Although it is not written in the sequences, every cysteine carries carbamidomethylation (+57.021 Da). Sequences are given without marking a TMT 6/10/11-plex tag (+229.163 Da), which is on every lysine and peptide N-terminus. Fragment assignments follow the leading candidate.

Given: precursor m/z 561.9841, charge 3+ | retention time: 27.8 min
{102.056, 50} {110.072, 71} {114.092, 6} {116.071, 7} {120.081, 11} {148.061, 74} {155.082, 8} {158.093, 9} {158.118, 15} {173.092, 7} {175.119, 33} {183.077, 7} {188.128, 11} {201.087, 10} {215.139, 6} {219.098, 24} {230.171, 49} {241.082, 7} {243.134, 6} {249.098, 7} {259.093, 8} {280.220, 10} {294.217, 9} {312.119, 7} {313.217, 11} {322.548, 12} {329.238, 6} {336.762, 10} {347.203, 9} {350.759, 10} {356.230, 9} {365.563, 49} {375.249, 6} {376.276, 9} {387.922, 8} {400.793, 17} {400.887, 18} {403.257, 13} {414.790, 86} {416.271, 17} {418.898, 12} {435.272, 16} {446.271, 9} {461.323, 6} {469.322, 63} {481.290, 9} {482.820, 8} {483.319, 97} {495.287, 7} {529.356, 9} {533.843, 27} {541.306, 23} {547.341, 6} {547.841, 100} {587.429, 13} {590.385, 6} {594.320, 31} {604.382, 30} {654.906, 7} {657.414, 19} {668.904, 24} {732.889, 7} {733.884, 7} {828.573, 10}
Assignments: 148.061: y1 +E; 219.098: y2 +A; 587.429: b1 +K; 294.217: b1²⁺; 350.759: b2²⁺ +I; 828.573: b3 +Q; 414.790: b3²⁺; 483.319: b4²⁺ +H; 547.841: b5²⁺ +E; 604.382: b6²⁺ +L; 668.904: b7²⁺ +E; 201.087: y2-H2O; 215.139: internal-EL-CO; 241.082: internal-EE-H2O; 243.134: internal-EL; 259.093: internal-EE; 102.056: E immonium; 110.072: H immonium; 230.171: whole tag
Best hit: KIQHELEEAE
Est. probability: 50%
Alternatives: KLQHELEEAE - 50%
Observed mass: 1682.930 Da

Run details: The biological material was derived from Mus musculus. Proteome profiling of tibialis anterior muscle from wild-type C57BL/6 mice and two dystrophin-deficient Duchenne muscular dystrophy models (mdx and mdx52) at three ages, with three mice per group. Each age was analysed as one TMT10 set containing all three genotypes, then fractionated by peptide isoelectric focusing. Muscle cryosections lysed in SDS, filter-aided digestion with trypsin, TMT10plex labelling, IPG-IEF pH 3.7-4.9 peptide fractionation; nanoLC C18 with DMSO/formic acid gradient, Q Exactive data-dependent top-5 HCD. Experimental condition: strain: C57BL/6 background; material: tibialis anterior muscle; health: mixed: healthy and Duchenne muscular dystrophy models; time: 80 weeks of age; multiplexed genotypes: wild type, mdx, mdx52 (3 mice each); fraction: IEF fraction 59. The digestion used trypsin. Fragmentation: HCD; instrument: Q Exactive.